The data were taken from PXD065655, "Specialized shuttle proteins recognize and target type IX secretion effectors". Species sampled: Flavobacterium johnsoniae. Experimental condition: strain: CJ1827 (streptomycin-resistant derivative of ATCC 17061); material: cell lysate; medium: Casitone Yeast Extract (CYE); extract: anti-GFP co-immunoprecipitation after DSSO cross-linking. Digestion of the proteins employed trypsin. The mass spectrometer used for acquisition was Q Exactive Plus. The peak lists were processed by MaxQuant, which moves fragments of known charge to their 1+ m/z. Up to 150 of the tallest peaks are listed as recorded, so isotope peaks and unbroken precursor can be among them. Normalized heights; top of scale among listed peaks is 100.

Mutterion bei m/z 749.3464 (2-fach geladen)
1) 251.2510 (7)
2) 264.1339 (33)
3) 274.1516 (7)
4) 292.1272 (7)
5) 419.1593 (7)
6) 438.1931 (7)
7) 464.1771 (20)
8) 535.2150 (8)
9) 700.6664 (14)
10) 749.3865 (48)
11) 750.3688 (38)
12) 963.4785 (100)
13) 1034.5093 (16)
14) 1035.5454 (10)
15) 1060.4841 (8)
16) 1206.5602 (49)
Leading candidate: (+57.02)-SFGDAPGGFSEELK 35% or none of these 65%
Fragment assignments: a2 = 264.1339, b2 = 292.1272, b4 = 464.1771, b5 = 535.2150, y9 = 963.4785, y10 = 1034.5093, y12 = 1206.5602